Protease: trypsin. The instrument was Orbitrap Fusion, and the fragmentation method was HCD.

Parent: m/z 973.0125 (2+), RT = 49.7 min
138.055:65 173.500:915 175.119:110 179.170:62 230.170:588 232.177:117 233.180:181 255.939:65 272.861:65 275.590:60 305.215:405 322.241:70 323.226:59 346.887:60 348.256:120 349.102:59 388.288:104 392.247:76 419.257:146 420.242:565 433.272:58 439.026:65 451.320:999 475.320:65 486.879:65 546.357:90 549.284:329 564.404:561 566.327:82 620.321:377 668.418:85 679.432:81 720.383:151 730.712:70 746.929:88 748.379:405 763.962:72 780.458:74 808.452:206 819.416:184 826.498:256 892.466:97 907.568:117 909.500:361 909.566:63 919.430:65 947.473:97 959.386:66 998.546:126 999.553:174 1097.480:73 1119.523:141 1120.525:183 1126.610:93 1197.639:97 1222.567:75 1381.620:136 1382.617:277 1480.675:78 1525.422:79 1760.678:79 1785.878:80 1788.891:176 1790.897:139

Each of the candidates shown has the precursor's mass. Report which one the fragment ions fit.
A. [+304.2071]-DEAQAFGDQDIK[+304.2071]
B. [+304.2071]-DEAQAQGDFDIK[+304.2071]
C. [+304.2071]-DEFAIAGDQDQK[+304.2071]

(B)

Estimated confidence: 0.99
Peak annotations: tag ion (305.22) | a(1) (392.25) | b(1) (420.24) | y(1) (451.32) | b(2) (549.28) | y(2) (564.40) | b(3) (620.32) | y(3) (679.43) | a(4) (720.38) | b(4) (748.38) | b(5) (819.42) | y(4) (826.50) | b(6) (947.47) | y(6) (998.55) | b(8) (1119.52) | b(8) 13C (1120.53) | y(7) (1126.61) | y(8) (1197.64) | b(10) (1381.62)